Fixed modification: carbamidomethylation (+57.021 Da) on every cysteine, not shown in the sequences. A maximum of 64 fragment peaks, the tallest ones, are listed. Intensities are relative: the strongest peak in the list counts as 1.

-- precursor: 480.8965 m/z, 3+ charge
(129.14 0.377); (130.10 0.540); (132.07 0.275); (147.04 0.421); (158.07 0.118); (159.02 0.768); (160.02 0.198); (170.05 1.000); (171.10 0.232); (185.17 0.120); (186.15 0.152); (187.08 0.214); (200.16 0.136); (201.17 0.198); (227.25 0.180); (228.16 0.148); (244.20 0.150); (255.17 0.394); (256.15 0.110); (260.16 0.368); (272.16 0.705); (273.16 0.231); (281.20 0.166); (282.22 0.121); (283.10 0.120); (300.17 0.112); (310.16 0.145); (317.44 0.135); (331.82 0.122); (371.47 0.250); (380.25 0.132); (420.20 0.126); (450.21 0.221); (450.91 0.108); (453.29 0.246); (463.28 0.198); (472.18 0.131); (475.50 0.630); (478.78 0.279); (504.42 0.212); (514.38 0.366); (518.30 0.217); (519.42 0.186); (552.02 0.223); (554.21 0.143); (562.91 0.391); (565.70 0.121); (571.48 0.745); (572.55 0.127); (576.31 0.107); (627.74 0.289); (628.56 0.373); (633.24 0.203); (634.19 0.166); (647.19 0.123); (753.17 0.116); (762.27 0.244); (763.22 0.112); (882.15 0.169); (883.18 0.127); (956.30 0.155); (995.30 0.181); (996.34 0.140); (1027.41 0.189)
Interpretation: WINAGHEEDELK
Confidence in the match: 0.99
Error: -0.3 ppm
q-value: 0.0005
Species: Homo sapiens
Order not fixed by the main ion series: E8-E10
Explained peaks:
* 147.04 = y1 +K
* 260.16 = y2 +L
* 633.24 = y5 +EDE
* 762.27 = y6 +E
* 450.21 = y7^2+ +H
* 956.30 = y8 +G
* 478.78 = y8^2+
* 1027.41 = y9 +A
* 514.38 = y9^2+
* 571.48 = y10^2+ +N
* 627.74 = y11^2+ +I
* 300.17 = b2 +WI
* 129.14 = y1-18
* 272.16 = a2
* 159.02 = imm W
* 763.22 = y6 iso1

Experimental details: Species listed for the study: Homo sapiens and Human coronavirus OC43. The sample: strain: HEK293; material: cells. The digest was prepared with trypsin. Setup: Orbitrap Fusion Lumos, HCD. The fragment scans are low resolution (about ±0.5 m/z).